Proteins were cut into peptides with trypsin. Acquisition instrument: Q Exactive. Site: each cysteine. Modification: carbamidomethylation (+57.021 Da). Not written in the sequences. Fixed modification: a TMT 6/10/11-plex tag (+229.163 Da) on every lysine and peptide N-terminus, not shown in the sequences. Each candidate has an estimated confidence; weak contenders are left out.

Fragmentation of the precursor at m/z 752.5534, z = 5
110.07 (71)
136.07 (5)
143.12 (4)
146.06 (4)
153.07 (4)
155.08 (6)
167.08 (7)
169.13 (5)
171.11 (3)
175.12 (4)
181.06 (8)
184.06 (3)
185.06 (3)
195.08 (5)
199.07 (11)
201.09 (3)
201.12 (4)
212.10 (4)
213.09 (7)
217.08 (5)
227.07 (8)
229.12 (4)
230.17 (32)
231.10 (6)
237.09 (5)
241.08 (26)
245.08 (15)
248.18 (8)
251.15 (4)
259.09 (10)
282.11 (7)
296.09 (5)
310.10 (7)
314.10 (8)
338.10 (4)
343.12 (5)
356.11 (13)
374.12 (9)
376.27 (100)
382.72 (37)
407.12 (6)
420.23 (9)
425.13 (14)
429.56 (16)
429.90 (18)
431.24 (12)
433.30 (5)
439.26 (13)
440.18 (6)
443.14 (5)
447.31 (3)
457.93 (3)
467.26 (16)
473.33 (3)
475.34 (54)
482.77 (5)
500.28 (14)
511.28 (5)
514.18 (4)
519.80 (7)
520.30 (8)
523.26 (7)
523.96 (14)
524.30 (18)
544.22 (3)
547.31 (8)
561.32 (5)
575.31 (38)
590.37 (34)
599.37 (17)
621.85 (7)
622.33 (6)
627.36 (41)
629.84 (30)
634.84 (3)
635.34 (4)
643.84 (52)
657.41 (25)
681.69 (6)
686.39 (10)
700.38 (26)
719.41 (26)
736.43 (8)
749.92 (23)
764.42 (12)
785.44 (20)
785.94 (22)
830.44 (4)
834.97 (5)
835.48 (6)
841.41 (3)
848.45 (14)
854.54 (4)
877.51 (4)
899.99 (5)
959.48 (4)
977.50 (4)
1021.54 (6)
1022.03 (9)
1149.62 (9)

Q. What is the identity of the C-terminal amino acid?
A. Lysine, symbol K.

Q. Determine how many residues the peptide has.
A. Residue count: 30.

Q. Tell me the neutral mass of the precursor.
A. Mass (neutral) 3757.731 Da, computed as (m/z − 1.00728) × 5.

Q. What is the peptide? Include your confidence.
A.
1. GSGPVHISGQHLVAVEEDAES[Phospho]EDEEEEDVK [very strong]

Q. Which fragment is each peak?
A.
m/z 376.27: y(1)
m/z 475.34: y(2)
m/z 590.37: y(3)
m/z 719.41: y(4)
m/z 848.45: y(5)
m/z 977.50: y(6)
m/z 431.24: b(3)
m/z 627.36: b(5)
m/z 764.42: b(6)
m/z 382.72: b(6)^2
m/z 877.51: b(7)
m/z 439.26: b(7)^2
m/z 482.77: b(8)^2
m/z 511.28: b(9)^2
m/z 1149.62: b(10)
m/z 575.31: b(10)^2
m/z 643.84: b(11)^2
m/z 429.56: b(11)^3
m/z 700.38: b(12)^2
m/z 467.26: b(12)^3
m/z 749.92: b(13)^2
m/z 500.28: b(13)^3
m/z 785.44: b(14)^2
m/z 523.96: b(14)^3
m/z 834.97: b(15)^2
m/z 830.44: y(5)-18
m/z 959.48: y(6)-18
m/z 634.84: b(11)-18^2
m/z 599.37: a(5)
m/z 736.43: a(6)
m/z 143.12: internal VA-28
m/z 155.08: internal GP
m/z 171.11: internal VA
m/z 201.09: internal AE
m/z 201.12: internal IS
m/z 217.08: internal ED-28
m/z 227.07: internal ED-18
m/z 229.12: internal VE
m/z 231.10: internal EE-28
m/z 241.08: internal EE-18
m/z 245.08: internal ED
m/z 251.15: internal HI
m/z 259.09: internal EE
m/z 356.11: internal EED-18
m/z 374.12: internal EED
m/z 110.07: imm. H
m/z 230.17: intact tag
m/z 429.90: b(11)^3 iso1
m/z 524.30: b(14)^3 iso1
m/z 635.34: b(11)-18^2 iso1
m/z 785.94: b(14)^2 iso1
m/z 835.48: b(15)^2 iso1